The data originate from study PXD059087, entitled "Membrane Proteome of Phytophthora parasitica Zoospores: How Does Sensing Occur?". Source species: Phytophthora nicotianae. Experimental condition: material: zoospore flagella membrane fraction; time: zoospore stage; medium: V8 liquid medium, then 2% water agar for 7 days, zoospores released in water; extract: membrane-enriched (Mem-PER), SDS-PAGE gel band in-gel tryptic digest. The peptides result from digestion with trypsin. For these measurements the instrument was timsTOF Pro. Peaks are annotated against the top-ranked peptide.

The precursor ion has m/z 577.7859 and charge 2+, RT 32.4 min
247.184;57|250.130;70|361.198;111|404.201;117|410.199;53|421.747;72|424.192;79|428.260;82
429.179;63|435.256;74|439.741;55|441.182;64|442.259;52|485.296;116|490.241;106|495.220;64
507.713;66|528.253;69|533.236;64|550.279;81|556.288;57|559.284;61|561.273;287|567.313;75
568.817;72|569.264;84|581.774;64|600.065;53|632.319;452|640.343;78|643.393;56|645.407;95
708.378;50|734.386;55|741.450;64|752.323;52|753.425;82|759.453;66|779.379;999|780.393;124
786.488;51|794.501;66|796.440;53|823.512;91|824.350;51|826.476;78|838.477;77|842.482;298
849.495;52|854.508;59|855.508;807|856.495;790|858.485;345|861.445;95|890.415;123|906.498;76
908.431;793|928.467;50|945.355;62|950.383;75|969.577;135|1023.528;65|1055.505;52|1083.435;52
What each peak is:
m/z 361.198: y2 +WR
m/z 490.241: y3 +E
m/z 561.273: y4 +A
m/z 632.319: y5 +A
m/z 779.379: y6 +F
m/z 908.431: y7 +E
m/z 1055.505: y8 +F
m/z 528.253: y8++
m/z 890.415: y7-H2O
m/z 569.264: precursor-NH3++
Peptide: VFEFAAEWR (very strong)
PTMs: none | Precursor error: +1.4 ppm | Intensity explained: 35% | Bonds covered: 7 of 8 | Precursor neutral mass: 1153.557 Da | Order not fixed by the main ion series: W8-R9